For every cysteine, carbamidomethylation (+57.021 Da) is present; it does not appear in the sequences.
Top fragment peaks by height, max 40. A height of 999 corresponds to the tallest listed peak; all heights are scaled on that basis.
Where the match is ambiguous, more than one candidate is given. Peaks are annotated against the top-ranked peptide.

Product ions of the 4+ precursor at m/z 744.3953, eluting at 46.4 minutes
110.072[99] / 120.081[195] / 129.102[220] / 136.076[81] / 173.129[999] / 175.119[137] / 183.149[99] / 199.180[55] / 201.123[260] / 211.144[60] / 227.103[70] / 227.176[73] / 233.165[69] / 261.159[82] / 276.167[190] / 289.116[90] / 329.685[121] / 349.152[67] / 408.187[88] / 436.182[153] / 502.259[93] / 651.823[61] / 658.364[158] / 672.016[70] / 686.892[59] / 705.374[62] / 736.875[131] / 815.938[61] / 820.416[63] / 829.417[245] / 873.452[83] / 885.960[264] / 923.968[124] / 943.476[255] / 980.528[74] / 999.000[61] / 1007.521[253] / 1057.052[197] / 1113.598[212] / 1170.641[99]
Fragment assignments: 120.081 -> imm. F; 173.129 -> a2; 175.119 -> y1; 199.180 -> internal IL-CO; 201.123 -> b2; 227.103 -> internal PE; 227.176 -> internal IL; 233.165 -> internal FI-CO; 261.159 -> internal FI; 276.167 -> y2; 289.116 -> internal SSN; 329.685 -> y5++; 349.152 -> internal SNF; 436.182 -> internal SSNF; 502.259 -> y4; 651.823 -> y11++; 658.364 -> y5; 672.016 -> y18+++; 736.875 -> y13++; 820.416 -> y15-H2O++; 829.417 -> y15++; 885.960 -> y16++; 943.476 -> y17++; 999.000 -> y18-NH3++; 1007.521 -> y18++; 1057.052 -> y19++; 1113.598 -> y20++
Candidates:
  SLSSNFILVKDLGQGIQNSVTDRPETR (0.99)
Theoretical neutral mass: 2973.5520 Da
Precursor error: +0.0 ppm
Intensity explained: 79%
Precursor neutral mass: 2973.552 Da
Order not fixed by the main ion series: S1-L2, S3-I7, G13-Q14, G15-I16, Q17-D22, P24-E25

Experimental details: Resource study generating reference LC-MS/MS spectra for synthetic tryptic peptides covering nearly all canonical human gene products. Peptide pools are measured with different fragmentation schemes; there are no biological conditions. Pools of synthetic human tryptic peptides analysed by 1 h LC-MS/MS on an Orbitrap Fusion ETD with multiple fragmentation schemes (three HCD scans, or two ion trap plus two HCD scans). Sample conditions: run type: standard. Fragmentation was done with HCD. The peptides are synthetic standards.